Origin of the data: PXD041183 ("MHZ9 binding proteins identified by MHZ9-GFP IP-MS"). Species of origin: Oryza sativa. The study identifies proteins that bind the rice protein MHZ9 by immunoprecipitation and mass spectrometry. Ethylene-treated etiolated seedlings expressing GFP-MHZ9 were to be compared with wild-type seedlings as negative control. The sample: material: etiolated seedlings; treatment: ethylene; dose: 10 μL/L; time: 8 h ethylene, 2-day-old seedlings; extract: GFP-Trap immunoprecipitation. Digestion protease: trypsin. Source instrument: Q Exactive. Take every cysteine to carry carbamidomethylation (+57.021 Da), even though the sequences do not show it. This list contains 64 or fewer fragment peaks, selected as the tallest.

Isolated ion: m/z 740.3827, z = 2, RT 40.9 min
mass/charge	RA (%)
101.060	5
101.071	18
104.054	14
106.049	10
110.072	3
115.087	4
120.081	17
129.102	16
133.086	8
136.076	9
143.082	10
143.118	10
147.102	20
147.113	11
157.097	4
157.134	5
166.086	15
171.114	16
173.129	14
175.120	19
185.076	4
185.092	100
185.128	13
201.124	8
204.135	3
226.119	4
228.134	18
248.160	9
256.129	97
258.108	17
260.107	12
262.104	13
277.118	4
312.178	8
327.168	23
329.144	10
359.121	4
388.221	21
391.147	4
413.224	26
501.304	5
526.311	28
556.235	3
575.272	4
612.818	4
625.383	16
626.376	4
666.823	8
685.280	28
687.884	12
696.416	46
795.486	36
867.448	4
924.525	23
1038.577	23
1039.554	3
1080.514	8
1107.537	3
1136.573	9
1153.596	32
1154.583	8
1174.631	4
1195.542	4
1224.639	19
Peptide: [+42.0106]-AAAADNEVAVITHR (prob. 0.99)
PTMs: acetylation on the N-terminus | Chemical formula: C62H102N20O22 | Error: +2.1 ppm | Backbone bonds with an ion: 12 of 13 | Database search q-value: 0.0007 | Neutral mass: 1478.751 Da | Order not shown by the fragments: A1-A2
Matched peaks: 185.092: b2 | 256.129: b3 | 696.416: y6 | 795.486: y7 | 1153.596: y10 | 685.280: b7 | 526.311: y4 | 413.224: y3 | 924.525: y8 | 1038.577: y9 | 327.168: b4 | 175.120: y1 | 1224.639: y11 | 228.134: a3 | 258.108: int. AAD | 625.383: y5 | 171.114: int. VA | 143.082: int. AA | 329.144: int. AAAD | 143.118: int. VA-CO | 1136.573: y10-NH3 | 312.178: y2 | 115.087: int. AA-CO | 359.121: int. DNE | 157.097: a2 | 612.818: y11²⁺ | 110.072: imm(H) | 556.235: b6